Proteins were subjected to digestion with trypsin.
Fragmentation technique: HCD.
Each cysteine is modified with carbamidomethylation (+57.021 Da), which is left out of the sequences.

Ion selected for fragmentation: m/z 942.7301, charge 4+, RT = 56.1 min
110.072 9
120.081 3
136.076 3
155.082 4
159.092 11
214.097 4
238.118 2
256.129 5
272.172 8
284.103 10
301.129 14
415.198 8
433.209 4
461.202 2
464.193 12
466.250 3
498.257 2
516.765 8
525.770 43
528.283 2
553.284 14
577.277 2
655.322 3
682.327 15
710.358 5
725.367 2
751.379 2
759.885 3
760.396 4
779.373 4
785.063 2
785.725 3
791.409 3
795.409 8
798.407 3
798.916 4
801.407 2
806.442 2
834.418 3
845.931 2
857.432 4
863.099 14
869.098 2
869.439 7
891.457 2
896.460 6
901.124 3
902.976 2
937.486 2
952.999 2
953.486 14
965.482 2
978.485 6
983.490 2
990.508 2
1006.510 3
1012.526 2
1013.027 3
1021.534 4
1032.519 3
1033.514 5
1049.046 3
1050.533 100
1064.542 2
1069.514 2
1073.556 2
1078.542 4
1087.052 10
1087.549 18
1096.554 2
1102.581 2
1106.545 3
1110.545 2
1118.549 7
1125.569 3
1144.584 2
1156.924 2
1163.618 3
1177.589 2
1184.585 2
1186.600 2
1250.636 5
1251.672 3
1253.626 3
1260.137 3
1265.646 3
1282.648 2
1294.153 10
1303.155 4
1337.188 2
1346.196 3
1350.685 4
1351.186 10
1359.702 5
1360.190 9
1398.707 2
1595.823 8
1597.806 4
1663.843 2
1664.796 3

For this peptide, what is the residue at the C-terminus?
Arginine, written R.

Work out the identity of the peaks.
| m/z | ion |
|---|---|
| 272.172 | y2 +PR |
| 466.250 | y4 +GH |
| 553.284 | y5 +S |
| 682.327 | y6 +E |
| 795.409 | y7 +L |
| 896.460 | y8 +T |
| 953.486 | y9 +G |
| 1050.533 | y10 +P |
| 525.770 | y10++ |
| 1163.618 | y11 +I |
| 1250.636 | y12 +S |
| 1595.823 | y15 +PTF |
| 798.407 | y15++ |
| 1125.569 | y21++ |
| 891.457 | y25+++ |
| 1064.542 | y29+++ |
| 301.129 | b2 +WN |
| 464.193 | b3 +Y |
| 577.277 | b4 +I |
| 1096.554 | b8 |
| 1282.648 | b10 +SV |
| 710.358 | b11++ +H |
| 759.885 | b12++ +V |
| 845.931 | b14++ +TA |
| 952.999 | b16++ +LT |
| 1021.534 | b17++ +H |
| 1087.052 | b18++ +M |
| 1303.155 | b22++ |
| 869.098 | b22+++ |
| 1359.702 | b23++ +I |
| 1032.519 | y10-H2O |
| 1033.514 | y10-NH3 |
| 516.765 | y10-H2O++ |
| 284.103 | b2-NH3 |
| 1078.542 | b8-H2O |
| 751.379 | b12-NH3++ |
| 801.407 | b13-H2O++ |
| 1012.526 | b17-H2O++ |
| 1013.027 | b17-NH3++ |
| 1177.589 | b20-NH3++ |
| 1294.153 | b22-H2O++ |
| 1350.685 | b23-H2O++ |
| 1351.186 | b23-NH3++ |
| 155.082 | int PG |
| 238.118 | int PGT-H2O |
| 256.129 | int PGT |
| 433.209 | int PTFS |
| 498.257 | int PGTLE |
| 110.072 | imm H |
| 120.081 | imm F |
| 136.076 | imm Y |
| 159.092 | imm W |
| 798.916 | y15++ isotope |
| 1087.549 | b18++ isotope |

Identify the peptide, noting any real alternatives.
WNYIYDKLSVHVTALTHMPTFSIPGTLESGHPR
ID confidence: 0.99

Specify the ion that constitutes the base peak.
Identity of m/z 1050.533: y10 - the last 10 residues (PGTLESGHPR), charge 1+.